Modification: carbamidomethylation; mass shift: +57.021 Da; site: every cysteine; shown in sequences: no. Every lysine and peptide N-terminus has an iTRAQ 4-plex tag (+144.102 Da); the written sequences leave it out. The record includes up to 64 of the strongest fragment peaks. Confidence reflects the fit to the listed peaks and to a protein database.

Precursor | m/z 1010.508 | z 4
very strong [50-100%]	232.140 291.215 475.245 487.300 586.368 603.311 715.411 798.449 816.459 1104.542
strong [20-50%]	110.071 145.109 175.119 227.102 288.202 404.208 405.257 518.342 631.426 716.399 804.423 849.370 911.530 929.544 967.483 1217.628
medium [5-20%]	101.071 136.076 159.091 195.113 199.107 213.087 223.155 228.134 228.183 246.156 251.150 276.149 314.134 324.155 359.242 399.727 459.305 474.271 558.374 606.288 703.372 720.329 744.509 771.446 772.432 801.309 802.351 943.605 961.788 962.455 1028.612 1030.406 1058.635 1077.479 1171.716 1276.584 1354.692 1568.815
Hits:
1. TLQVETLVQPPESCTESAAIGDTLHIHYTGSLVDGR - near certain
Matched intensity: 67%
Backbone bonds with an ion: 18 of 35
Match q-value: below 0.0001
Protein match: Peptidyl-prolyl cis-trans isomerase FKBP11 (Fkbp11, Q9D1M7)
Location: 37-72
Protein's organism: Mus musculus
Neutral mass: 4038.003 Da
Residues whose order the peaks leave open: P10-D22, T23-L24, G30-D34
Interpreted peaks: 798.449 b6-18, 487.300 b3, 232.140 y2, 1104.542 y10, 586.368 b4, 715.411 b5, 816.459 b6, 475.245 y9-18(2+), 911.530 b7-18, 967.483 y9, 110.071 imm H, 804.423 y8, 1217.628 y11, 145.109 cleaved tag, 929.544 b7, 175.119 y1, 227.102 internal-PE, 324.155 internal-PPE, 1028.612 b8, 314.134 internal-PES, 359.242 b2, 1354.692 y12, 246.156 b1, 459.305 a3, 136.076 imm Y, 703.372 y7, 961.788 y27(3+), 251.150 internal-LH, 101.071 imm Q, 195.113 internal-PP, 199.107 internal-PE-28, 228.134 internal-QV, 223.155 internal-LH-28, 1568.815 y14, 558.374 a4

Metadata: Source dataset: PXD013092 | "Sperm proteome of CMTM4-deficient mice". The sample comes from Mus musculus. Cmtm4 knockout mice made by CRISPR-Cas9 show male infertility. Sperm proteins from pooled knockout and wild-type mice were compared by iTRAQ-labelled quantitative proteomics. Sample conditions: material: sperm; itraq mix: Cmtm4 knockout and wild type. Proteins were proteolysed with trypsin. Spectrometer: Q Exactive.